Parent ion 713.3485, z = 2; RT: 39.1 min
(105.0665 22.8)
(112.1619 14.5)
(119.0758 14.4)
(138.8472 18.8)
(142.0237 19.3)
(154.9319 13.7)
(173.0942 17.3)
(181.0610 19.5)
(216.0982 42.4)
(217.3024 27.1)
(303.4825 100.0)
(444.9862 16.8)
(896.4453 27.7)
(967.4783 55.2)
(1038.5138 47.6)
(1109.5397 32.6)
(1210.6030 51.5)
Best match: SQTAAASEDTIFGK, probability 90%
PTMs: none; Error: +2.9 ppm; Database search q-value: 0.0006; Species: Drosophila melanogaster; Order not fixed by the main ion series: S1-Q2, S7-K14
Fragment ions:
* 896.4453 = y8
* 967.4783 = y9
* 1038.5138 = y10
* 1109.5397 = y11
* 1210.6030 = y12
* 216.0982 = b2
* 173.0942 = int. TA

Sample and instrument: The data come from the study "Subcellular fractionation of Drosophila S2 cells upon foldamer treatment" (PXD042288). Organism(s): Drosophila melanogaster. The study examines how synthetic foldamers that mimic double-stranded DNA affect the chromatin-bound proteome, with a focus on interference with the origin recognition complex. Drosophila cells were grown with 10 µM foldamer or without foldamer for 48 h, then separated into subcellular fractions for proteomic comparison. Conditions of this sample: material: cultured cells; medium: Schneider's Drosophila medium; time: 48 h. Digestion was done with trypsin. The fragmentation method was HCD, and the measurements were made on Q Exactive HF.